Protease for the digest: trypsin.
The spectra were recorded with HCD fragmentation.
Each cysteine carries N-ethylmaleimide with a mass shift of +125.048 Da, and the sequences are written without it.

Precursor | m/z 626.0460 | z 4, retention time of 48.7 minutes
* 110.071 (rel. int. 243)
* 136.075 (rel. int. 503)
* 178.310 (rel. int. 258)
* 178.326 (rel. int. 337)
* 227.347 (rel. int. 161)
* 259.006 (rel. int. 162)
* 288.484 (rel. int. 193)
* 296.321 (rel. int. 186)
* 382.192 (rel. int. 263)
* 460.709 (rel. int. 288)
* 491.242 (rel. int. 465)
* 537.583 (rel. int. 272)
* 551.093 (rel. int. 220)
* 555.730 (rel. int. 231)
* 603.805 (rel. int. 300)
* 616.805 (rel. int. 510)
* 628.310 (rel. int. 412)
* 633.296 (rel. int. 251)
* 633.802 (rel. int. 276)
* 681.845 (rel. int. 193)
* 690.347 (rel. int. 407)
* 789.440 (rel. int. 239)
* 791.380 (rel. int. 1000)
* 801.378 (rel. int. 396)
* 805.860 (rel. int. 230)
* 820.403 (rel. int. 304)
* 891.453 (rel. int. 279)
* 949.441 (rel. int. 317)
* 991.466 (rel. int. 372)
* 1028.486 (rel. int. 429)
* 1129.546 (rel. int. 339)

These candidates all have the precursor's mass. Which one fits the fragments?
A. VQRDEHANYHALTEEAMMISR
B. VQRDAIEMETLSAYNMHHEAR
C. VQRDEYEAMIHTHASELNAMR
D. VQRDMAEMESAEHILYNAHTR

Choice C (VQRDEYEAMIHTHASELNAMR). Match counts for b and y ions: 2 for A, 1 for B, 16 for C and 1 for D.

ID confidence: almost certain, 99%
Assigned peaks: 491.242 [y4+], 820.403 [y7+], 891.453 [y8+], 1028.486 [y9+], 1129.546 [y10+], 633.802 [y11++], 690.347 [y12++], 801.378 [y20+++], 628.310 [b5+], 791.380 [b6+], 460.709 [b7++], 991.466 [b8+], 805.860 [b13++], 537.583 [b13+++], 949.441 [b16++], 633.296 [b16+++], 681.845 [y12-NH3++], 382.192 [internal MIH], 110.071 [imm. H], 136.075 [imm. Y]